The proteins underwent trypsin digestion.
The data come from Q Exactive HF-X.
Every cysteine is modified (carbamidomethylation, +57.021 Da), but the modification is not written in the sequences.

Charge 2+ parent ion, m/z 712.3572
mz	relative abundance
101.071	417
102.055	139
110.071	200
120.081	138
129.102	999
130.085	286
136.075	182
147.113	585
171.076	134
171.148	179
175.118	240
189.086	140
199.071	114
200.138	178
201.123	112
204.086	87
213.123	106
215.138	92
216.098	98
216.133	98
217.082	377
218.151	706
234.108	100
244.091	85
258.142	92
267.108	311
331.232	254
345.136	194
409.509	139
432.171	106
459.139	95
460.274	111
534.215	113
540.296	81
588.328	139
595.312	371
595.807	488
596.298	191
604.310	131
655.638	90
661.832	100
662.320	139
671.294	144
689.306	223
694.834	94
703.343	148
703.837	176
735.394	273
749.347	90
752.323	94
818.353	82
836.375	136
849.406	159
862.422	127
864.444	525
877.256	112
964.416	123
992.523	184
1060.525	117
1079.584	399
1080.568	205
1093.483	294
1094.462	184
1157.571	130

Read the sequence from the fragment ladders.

The 2+ precursor at m/z 712.3572 corresponds to a neutral mass of 1422.700 Da.

y series, read from the C-terminus, starting from water plus a proton (19.018):
y1 147.113: +128.095 = K
y2 218.151: +71.038 = A
y3 331.232: +113.081 = L/I
y4 460.274: +129.042 = E
y5 588.328: +128.054 = Q
y6 735.394: +147.066 = F
y7 864.444: +129.050 = E
y8 992.523: +128.079 = K
Between the last y ion and the whole peptide (MH+): 431.18 = an unassigned stretch

The b ladder begins at 1.007 (a proton) and is read from the N-terminus:
b2 217.082: +216.075 = a gap, perhaps D + T, or E + S
b3 345.136: +128.054 = Q
b4 432.171: +87.035 = S
b6 689.306: +257.135 = a gap, perhaps A + W, or E + K, or R + T
b7 836.375: +147.069 = F
b9 1093.483: +257.108 = a gap, perhaps A + W, or E + Q
From the last b ion up to MH+ less water: 312.21 = perhaps R + R

Result: <216.075>QSKEFQELAK, incomplete where a mass is shown. L stands for leucine or isoleucine, which have the same mass.

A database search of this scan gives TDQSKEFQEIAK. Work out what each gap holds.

TD accounts for the 216.075 gap (calc. 216.075).
Its calculated mass is 1422.699 Da, and the precursor gives 1422.700.

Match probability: 0.99
Assignments: 101.071 is Imm-Q; 102.055 is Imm-E; 120.081 is Imm-F; 129.102 is y1-H2O; 130.085 is y1-NH3; 147.113 is y1; 189.086 is a2; 199.071 is b2-H2O; 200.138 is y2-H2O; 201.123 is y2-NH3; 216.098 is internal QS; 216.133 is internal SK; 217.082 is b2; 218.151 is y2; 244.091 is internal DQ; 258.142 is internal KE; 331.232 is y3; 345.136 is b3; 432.171 is b4; 460.274 is y4; 534.215 is internal EFQE; 540.296 is y9²⁺; 588.328 is y5; 595.312 is y10-H2O²⁺; 595.807 is y10-NH3²⁺; 604.310 is y10²⁺; 661.832 is y11²⁺; 671.294 is b6-H2O; 689.306 is b6; 703.343 is precursor-H2O²⁺; 703.837 is precursor-NH3²⁺; 735.394 is y6; 818.353 is b7-H2O; 836.375 is b7; 864.444 is y7; 992.523 is y8; 1079.584 is y9; 1093.483 is b9